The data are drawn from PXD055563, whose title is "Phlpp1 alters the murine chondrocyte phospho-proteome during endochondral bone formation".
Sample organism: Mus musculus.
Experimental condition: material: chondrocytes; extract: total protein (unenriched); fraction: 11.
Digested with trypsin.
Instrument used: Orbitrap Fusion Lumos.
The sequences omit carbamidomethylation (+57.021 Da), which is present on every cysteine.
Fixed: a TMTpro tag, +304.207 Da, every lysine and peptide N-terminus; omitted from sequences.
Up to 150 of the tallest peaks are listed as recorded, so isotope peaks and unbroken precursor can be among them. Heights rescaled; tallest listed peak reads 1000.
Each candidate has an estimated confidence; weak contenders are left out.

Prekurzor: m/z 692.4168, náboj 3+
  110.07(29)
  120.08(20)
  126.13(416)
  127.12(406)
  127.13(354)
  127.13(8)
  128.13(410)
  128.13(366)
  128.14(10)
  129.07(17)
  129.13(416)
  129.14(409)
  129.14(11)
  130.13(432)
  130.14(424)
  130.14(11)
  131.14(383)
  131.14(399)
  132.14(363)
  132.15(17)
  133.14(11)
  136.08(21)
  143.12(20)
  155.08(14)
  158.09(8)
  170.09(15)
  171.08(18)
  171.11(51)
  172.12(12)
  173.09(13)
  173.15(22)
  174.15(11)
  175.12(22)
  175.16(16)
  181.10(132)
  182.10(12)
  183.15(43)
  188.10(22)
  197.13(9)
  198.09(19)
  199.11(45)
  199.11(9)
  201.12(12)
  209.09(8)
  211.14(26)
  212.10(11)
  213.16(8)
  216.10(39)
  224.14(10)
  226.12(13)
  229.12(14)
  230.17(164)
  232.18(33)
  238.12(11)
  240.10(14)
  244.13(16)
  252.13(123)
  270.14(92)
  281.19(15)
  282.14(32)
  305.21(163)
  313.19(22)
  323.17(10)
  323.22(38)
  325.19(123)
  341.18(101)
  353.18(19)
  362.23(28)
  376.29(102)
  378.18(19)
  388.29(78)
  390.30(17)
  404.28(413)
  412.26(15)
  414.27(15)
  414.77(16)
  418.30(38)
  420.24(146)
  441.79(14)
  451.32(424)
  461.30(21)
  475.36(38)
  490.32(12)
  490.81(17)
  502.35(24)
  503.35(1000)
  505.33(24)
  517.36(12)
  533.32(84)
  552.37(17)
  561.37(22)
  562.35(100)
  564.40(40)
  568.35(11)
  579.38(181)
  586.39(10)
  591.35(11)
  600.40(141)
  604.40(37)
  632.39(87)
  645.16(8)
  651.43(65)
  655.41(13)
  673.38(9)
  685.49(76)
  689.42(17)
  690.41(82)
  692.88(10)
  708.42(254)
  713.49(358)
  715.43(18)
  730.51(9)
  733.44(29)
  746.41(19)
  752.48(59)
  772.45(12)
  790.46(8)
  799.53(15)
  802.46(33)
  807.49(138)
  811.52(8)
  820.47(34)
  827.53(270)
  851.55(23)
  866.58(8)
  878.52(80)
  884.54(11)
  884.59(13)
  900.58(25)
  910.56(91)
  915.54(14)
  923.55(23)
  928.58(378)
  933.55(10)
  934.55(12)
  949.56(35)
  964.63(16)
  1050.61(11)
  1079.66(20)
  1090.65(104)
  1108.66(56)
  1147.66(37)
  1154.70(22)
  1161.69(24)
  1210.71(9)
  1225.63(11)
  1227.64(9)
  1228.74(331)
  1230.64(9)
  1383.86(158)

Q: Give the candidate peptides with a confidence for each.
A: VVPINTPTAAVEQK [very high, 99%]

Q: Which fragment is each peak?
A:
126.13	reporter
127.12	reporter
127.13	reporter
127.13	reporter
128.13	reporter
128.13	reporter
128.14	reporter
129.13	reporter
129.14	reporter
129.14	reporter
130.13	reporter
130.14	reporter
130.14	reporter
131.14	reporter
131.14	reporter
132.14	reporter
132.15	reporter
133.14	reporter
143.12	int(AV-CO)
155.08	int(TA-H2O)
171.11	int(AV)
172.12	int(AV) M+1
173.09	int(TA)
181.10	int(TP-H2O)
182.10	int(TP-H2O) M+1
183.15	int(PI-CO)
188.10	int(NT-CO)
197.13	int(VP)
198.09	int(NT-H2O)
199.11	int(TP)
201.12	int(VE-CO)
211.14	int(PI)
216.10	int(NT)
226.12	int(TAA-H2O)
229.12	int(VE)
244.13	int(TAA)
252.13	int(PTA-H2O)
270.14	int(PTA)
305.21	whole tag
325.19	int(PIN)
341.18	int(PTAA)
376.29	a1
404.28	b1
451.32	y1
475.36	a2
503.35	b2
561.37	y2-H2O
562.35	y2-NH3
579.38	y2
600.40	b3
685.49	a4
690.41	y3-H2O
708.42	y3
713.49	b4
790.46	y4-NH3
799.53	a5
807.49	y4
827.53	b5
878.52	y5
900.58	a6
910.56	b6-H2O
928.58	b6
949.56	y6
1050.61	y7
1108.66	b8-H2O
1147.66	y8
Probably mixed in: DLVTSLK (2+), giving b2 533.32, y2 564.40, b3 632.39, y3 651.43, b4 733.44, y4 752.48, b5 820.47, y5 851.55, b6 933.55, y6 964.63